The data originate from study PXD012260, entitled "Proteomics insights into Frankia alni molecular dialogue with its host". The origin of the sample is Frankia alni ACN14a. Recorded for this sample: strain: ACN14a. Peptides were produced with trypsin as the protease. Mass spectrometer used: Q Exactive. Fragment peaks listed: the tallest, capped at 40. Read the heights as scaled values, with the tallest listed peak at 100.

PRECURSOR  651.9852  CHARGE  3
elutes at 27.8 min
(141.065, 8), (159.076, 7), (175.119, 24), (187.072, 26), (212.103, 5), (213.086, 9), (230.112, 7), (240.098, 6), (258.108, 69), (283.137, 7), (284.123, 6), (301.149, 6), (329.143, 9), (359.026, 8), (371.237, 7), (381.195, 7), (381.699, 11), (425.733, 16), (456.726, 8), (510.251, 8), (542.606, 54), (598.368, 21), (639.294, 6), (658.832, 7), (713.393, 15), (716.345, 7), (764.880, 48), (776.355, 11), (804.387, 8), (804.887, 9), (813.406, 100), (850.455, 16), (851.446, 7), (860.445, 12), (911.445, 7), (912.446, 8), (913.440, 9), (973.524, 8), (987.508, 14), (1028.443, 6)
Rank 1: ADAAPPDESLHHDLNPVR
Estimated probability: 99%
Modified residues: none
Elemental formula: C83H128N26O29
Precursor error: -0.1 ppm
Explained intensity: 68%
Bonds covered: 12 of 17
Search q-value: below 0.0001
From protein: Uncharacterized protein (FRAAL0222, Q0RU44)
Protein positions: 451-468
Species: Frankia alni
Order not fixed by the main ion series: A1-D2, E8-L10, L14-N15, P16-V17
Peak labels:
y1: 175.119
y3: 371.237
y5: 598.368
y6: 713.393
y7: 850.455
y7(2+): 425.733
y8: 987.508
y11(2+): 658.832
y12(2+): 716.345
y13(2+): 764.880
y14(2+): 813.406
b2: 187.072
b3: 258.108
b4: 329.143
y14-NH3(2+): 804.887
b3-H2O: 240.098
a2: 159.076
a3: 230.112
a4: 301.149
int. NP: 212.103
int. PD: 213.086